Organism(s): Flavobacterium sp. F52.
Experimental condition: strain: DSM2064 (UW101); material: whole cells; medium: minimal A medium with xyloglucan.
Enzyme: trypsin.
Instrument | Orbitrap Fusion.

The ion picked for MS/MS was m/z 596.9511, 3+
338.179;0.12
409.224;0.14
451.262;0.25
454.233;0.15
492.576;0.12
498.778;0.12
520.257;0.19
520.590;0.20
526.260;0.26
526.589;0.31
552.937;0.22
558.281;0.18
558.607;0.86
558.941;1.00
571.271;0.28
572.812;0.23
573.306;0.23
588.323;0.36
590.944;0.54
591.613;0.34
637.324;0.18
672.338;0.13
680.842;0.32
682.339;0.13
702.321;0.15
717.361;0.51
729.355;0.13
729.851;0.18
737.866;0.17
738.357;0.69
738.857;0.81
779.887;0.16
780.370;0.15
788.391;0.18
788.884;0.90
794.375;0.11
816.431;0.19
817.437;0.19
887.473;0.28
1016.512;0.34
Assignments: y2 +YR (338.179); y3 +I (451.262); y4 +H (588.323); y5 +E (717.361); y6 +V (816.431); y7 +A (887.473); y8 +E (1016.512); y9++ +K (572.812); y10++ +E (637.324); y11++ +S (680.842); y12++ +N[+0.9840] (738.357); y12+++ (492.576); y13++ +T (788.884); y14+++ +P (558.607); y11-NH3++ (672.338); y12-H2O++ (729.355); y12-NH3++ (729.851); y13-H2O++ (779.887); y13-NH3++ (780.370); parent-H2O+++ (590.944); y14+++ iso1 (558.941); y12++ iso1 (738.857); y6 iso1 (817.437)
Peptide: DPTN[+0.9840]SEKEAVEHIYR - 0.95
PTMs: deamidation on N4; Chemical formula: C76H117N21O29; Theoretical neutral mass: 1787.8326 Da; Intensity explained: 72%; Cleavages seen: 13 of 14; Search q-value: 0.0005; Residues the ladder does not order: Y14-R15